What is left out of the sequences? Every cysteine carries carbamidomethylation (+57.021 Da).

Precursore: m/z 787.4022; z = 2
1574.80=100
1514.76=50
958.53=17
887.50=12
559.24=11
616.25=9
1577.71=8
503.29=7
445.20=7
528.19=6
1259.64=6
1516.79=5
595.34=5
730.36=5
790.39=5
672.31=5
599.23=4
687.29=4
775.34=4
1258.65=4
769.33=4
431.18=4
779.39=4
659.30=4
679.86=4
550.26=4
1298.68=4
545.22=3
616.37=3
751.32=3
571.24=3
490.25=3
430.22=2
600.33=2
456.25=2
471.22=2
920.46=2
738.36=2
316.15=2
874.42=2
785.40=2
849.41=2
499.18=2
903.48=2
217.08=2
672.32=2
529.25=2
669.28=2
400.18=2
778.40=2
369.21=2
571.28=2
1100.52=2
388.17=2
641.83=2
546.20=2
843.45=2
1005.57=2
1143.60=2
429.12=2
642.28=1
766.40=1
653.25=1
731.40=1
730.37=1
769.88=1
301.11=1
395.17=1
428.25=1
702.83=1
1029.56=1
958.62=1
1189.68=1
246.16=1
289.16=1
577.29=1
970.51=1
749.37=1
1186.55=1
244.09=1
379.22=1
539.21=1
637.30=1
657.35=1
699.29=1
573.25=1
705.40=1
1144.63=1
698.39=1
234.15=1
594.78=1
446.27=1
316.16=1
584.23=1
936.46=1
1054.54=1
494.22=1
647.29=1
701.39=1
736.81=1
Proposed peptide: SEVDNAAVGN(deam)LSGIAR 0.90
Mods: deamidation on N10; Molecular formula: C64H108N20O26; Calculated mass: 1572.7744 Da; Explained intensity: 24%; Observed mass: 1572.790 Da
Assignments: 958.53 = y10, 887.50 = y9, 616.25 = b6, 503.29 = y5, 528.19 = b5-NH3, 599.23 = b6-NH3, 687.29 = b7, 1258.65 = y13, 769.33 = b8-NH3, 431.18 = b4, 659.30 = a7, 545.22 = b5, 616.37 = y6, 316.15 = b3, 217.08 = b2, 669.28 = b7-H2O, 400.18 = int. VDNA, 778.40 = precursor-H2O 2+, 1143.60 = y12, 731.40 = y7, 301.11 = int. DNA, 1029.56 = y11, 246.16 = y2

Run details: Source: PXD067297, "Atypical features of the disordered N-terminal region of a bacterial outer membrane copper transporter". Biological source: Caulobacter vibrioides NA1000. Sample conditions: strain: NA1000; medium: PYE. Proteolysis was carried out with trypsin. MS used: timsTOF Pro.